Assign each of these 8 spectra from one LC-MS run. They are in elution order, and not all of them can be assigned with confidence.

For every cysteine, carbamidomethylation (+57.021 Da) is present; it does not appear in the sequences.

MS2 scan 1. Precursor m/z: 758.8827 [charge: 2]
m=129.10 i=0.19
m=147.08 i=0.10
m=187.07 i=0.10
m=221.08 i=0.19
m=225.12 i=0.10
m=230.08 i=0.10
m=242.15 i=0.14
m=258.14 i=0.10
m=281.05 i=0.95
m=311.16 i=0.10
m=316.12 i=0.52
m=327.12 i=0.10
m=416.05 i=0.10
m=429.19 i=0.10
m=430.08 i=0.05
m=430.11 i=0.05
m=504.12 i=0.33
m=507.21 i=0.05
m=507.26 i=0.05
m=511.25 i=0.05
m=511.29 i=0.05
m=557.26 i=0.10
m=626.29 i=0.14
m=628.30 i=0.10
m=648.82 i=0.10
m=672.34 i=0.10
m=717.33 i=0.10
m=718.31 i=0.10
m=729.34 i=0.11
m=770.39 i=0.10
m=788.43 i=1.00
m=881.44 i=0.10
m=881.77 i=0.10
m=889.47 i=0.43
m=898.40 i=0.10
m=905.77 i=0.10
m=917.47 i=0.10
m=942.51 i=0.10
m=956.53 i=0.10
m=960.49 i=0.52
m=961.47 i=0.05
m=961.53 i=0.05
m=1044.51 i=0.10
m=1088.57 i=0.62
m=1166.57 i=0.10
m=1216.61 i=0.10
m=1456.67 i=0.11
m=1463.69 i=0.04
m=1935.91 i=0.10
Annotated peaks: 788.43 y8, 889.47 y9 +T, 1088.57 y11 +QA, 187.07 b2 +DA, 316.12 b3 +E, 429.19 b4 +I, 557.26 b5 +Q, 628.30 b6 +A, 729.34 b7 +T, 942.51 y10-H2O, 1166.57 b12-H2O
Interpretation: DAEIQATPLASSTGR - 90%

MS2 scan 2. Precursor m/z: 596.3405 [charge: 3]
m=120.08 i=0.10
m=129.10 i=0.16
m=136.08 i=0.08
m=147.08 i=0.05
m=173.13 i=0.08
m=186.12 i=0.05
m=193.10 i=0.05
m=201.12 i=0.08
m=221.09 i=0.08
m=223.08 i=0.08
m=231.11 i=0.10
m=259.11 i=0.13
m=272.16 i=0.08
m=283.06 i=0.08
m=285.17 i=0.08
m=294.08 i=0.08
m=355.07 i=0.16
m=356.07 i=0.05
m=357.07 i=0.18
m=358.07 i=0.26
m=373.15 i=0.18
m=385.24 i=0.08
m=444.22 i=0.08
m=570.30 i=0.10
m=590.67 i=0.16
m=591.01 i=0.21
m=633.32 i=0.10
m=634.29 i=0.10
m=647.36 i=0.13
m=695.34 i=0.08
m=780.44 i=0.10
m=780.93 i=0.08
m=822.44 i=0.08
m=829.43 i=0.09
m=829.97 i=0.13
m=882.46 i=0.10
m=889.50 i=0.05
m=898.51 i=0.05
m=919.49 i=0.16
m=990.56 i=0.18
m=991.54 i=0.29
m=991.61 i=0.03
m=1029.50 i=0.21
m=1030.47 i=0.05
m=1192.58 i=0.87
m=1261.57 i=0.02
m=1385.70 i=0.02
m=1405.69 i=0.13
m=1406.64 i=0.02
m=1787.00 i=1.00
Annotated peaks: 647.36 y6, 889.50 y8 +EL, 990.56 y9 +T, 829.97 y15²⁺, 898.51 b8, 129.10 y1-H2O, 780.44 b7-NH3, 590.67 parent-NH3³⁺, 1787.00 parent, 120.08 immonium F
Interpretation: KVTAHFITELDKGLSK - 90%

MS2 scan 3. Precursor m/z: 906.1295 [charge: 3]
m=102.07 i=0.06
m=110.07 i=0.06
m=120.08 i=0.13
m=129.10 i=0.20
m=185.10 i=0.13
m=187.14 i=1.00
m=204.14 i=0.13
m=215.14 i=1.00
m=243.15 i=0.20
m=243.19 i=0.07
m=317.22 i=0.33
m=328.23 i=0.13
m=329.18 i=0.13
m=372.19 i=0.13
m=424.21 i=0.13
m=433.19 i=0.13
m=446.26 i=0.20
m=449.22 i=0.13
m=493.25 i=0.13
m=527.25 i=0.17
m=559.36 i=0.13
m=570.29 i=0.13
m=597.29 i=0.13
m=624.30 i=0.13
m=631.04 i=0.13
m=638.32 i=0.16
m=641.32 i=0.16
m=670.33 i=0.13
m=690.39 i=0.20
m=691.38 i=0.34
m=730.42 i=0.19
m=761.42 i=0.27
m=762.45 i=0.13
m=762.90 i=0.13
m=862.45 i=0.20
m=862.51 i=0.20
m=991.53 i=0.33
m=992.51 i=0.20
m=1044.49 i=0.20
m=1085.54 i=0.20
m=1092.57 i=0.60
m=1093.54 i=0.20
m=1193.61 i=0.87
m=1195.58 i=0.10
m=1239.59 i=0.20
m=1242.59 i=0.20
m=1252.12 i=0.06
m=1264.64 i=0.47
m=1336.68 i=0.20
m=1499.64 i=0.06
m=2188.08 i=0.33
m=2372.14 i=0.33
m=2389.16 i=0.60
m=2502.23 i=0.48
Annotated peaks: 317.22 y3 +LGK, 446.26 y4 +E, 690.39 y6 +ML, 761.42 y7 +A, 862.45 y8 +T, 991.53 y9 +E, 1092.57 y10 +T, 1193.61 y11 +T, 1264.64 y12 +A, 2188.08 y21, 2389.16 y23 +SN, 2502.23 y24 +I, 215.14 b2 +TI, 328.23 b3 +I, 624.30 y12-NH3²⁺, 1085.54 y21-H2O²⁺, 2372.14 y23-NH3, 187.14 a2, 243.15 int NK
Interpretation: TIISNTNKPEGPEAATTETAMLELGK - 90%

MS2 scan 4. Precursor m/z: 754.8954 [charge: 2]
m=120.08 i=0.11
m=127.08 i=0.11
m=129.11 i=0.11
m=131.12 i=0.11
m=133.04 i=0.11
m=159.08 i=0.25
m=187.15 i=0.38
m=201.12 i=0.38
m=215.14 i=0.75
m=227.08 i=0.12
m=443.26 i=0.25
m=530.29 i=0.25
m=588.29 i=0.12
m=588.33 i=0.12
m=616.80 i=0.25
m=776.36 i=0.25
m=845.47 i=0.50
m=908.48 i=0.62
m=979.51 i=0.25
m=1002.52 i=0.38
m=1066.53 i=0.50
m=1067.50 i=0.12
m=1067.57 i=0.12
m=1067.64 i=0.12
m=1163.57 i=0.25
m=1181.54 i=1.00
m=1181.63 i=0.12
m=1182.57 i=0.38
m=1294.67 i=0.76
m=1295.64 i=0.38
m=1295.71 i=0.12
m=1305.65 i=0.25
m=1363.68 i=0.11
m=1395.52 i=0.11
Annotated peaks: 908.48 y7, 979.51 y8 +A, 1066.53 y9 +S, 1294.67 y11 +LD, 215.14 b2 +TL, 443.26 b4 +LD, 530.29 b5 +S, 1163.57 y10-H2O, 187.15 a2
Interpretation: TLLDSAEYDQLLK - 90%

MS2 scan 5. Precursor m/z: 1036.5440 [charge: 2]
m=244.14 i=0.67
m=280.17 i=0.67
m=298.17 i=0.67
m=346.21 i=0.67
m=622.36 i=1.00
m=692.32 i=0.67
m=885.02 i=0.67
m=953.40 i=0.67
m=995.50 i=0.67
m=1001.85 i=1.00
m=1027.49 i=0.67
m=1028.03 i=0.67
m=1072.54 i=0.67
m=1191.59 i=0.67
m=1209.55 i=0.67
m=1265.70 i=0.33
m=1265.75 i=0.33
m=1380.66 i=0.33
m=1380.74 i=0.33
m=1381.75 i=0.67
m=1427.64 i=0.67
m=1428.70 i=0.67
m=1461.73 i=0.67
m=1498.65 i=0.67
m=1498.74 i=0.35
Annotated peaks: 346.21 y3 +AQK, 622.36 y5 +LY, 1265.75 y10, 1380.74 y11 +D, 692.32 b7, 1028.03 parent-NH3²⁺
Interpretation: SGVIYGDDVRQLFLYAQK - 60%

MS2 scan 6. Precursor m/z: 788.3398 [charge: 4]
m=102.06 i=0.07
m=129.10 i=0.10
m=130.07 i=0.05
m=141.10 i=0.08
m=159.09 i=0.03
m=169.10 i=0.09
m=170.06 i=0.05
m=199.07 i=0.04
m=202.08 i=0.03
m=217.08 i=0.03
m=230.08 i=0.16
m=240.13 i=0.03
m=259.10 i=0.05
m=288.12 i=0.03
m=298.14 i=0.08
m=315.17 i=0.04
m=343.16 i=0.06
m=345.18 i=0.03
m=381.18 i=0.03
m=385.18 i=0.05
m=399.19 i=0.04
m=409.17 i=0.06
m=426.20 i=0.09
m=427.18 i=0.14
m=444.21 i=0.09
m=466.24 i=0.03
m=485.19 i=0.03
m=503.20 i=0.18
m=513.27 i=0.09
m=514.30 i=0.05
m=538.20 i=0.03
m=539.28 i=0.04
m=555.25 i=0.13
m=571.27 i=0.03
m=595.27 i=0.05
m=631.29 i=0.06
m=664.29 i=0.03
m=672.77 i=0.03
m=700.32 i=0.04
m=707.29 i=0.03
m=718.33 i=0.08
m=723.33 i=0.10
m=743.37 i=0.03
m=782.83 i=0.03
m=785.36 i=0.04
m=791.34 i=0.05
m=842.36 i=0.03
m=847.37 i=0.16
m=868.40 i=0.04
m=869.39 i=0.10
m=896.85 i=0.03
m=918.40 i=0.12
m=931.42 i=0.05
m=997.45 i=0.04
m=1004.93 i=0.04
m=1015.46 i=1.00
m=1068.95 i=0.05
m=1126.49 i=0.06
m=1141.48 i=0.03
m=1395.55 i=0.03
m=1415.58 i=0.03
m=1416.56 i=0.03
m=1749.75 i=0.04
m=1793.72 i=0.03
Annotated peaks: 868.40 y15²⁺, 1415.58 b13, 129.10 y1-H2O, 240.13 b2-H2O, 426.20 b4-NH3, 102.06 immonium E
Interpretation: KEANDGSNNNQDQGEDQEMIDVSEENLK - 60%

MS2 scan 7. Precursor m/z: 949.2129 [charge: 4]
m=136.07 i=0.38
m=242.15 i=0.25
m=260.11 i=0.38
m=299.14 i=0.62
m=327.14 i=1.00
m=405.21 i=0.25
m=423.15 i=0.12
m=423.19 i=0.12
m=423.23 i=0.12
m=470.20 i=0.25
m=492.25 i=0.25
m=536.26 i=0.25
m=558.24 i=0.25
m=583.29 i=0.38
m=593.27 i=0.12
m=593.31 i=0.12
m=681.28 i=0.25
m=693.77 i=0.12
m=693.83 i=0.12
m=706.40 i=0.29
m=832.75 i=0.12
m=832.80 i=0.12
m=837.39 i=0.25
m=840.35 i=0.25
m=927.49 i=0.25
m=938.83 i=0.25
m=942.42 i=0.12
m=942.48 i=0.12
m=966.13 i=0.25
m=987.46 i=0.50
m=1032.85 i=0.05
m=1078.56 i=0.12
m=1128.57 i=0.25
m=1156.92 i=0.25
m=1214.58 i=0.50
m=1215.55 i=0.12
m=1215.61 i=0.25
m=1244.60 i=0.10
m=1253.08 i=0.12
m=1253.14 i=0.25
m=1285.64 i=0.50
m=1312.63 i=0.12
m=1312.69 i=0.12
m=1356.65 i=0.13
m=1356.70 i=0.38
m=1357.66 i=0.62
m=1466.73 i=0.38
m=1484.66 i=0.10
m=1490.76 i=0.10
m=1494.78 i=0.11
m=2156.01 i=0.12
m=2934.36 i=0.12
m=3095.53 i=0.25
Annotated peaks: 470.20 y3 +CYK, 583.29 y4 +L, 987.46 y7 +FQE, 1214.58 y9 +NI, 1285.64 y10 +A, 1356.65 y11 +A, 1466.73 y25²⁺, 3095.53 y26 +Y, 327.14 b2 +YY, 299.14 a2, 405.21 int QIY, 136.07 immonium Y
Interpretation: YYMQIYTSQLPHDEKPTTQIAANIFQELCYK - 90%

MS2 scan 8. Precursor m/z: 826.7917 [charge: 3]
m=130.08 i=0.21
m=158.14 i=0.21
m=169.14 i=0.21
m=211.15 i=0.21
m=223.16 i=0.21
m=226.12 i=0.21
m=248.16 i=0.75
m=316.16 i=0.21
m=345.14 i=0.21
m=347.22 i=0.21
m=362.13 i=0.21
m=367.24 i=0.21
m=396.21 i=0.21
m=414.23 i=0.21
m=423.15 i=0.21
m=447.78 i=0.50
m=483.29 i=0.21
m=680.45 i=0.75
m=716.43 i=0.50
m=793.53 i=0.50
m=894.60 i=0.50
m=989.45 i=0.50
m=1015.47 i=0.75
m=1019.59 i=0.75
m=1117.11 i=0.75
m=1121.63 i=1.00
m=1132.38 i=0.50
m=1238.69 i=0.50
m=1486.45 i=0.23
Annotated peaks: 248.16 y2 +TK, 1015.47 y8, 367.24 b3 +RPL, 680.45 b6 +TLV, 793.53 b7 +L, 447.78 b8²⁺ +T
Interpretation: RPLTLVLTLDDLLIHSEWDTK - 90%

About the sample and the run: The sample: organism: Schwanniomyces etchellsii; strain: CECT 11406; material: yeast cells. Proteolytic enzyme: trypsin. Measured on TripleTOF 6600+.